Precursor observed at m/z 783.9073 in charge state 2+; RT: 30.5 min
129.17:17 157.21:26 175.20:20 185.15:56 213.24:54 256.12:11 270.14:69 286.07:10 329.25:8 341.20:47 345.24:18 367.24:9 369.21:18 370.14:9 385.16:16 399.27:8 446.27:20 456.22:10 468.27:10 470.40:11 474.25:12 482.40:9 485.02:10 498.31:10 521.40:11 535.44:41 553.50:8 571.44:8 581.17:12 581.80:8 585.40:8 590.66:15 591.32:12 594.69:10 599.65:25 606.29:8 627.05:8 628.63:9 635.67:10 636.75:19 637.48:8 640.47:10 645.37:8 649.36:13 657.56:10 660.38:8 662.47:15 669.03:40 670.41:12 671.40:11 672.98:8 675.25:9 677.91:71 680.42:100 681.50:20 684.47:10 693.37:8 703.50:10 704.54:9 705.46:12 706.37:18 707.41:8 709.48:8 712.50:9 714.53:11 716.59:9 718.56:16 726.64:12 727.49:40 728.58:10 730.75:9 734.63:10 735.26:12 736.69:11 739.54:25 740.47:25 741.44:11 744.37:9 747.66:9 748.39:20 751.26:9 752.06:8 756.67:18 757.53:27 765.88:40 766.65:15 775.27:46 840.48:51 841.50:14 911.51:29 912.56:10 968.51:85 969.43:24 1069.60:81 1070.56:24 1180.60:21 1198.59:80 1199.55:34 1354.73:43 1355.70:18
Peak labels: 175.20 [y1 +R], 345.24 [y3 +AV], 446.27 [y4 +T], 680.42 [y6 +PH], 840.48 [y7 +C[Carbamidomethyl]], 911.51 [y8 +A], 968.51 [y9 +G], 485.02 [y9(2+)], 1069.60 [y10 +T], 535.44 [y10(2+)], 1198.59 [y11 +E], 649.36 [y12(2+) +V], 1354.73 [y13 +G], 677.91 [y13(2+)], 213.24 [b2 +IV], 270.14 [b3 +G], 369.21 [b4 +V], 498.31 [b5 +E], 727.49 [b8 +TGA], 157.21 [y1-H2O], 662.47 [y6-H2O], 1180.60 [y11-H2O], 709.48 [b8-H2O], 185.15 [a2], 470.40 [a5], 571.44 [a6], 775.27 [prec-H2O(2+)], 681.50 [y6 isotope], 728.58 [b8 isotope], 841.50 [y7 isotope], 912.56 [y8 isotope], 969.43 [y9 isotope], 1070.56 [y10 isotope], 1199.55 [y11 isotope], 1355.70 [y13 isotope]
Possible identities:
1) IVGVETGAC[Carbamidomethyl]PHTAVR	near certain, 99%
Monoisotopic mass: 1565.7984 Da | Precursor error: +1.0 ppm | Intensity explained: 59% | Cleavages seen: 11 of 14 | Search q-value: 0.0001 | Protein: Urease accessory protein UreG 2 (ureG2, A9W297) | Position in protein: 64-78 | Taxon: Methylorubrum extorquens | Precursor neutral mass: 1565.800 Da | Order not fixed by the main ion series: I1-V2, P10-H11, A13-V14

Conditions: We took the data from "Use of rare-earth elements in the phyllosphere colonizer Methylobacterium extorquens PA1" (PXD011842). Material from Methylorubrum extorquens PA1 was analysed. Sample conditions: strain: PA1; material: bacterial cells. Proteins were digested with trypsin. Fragmentation by HCD; spectra measured on Orbitrap Fusion. The fragment scans are low resolution (about ±0.5 m/z).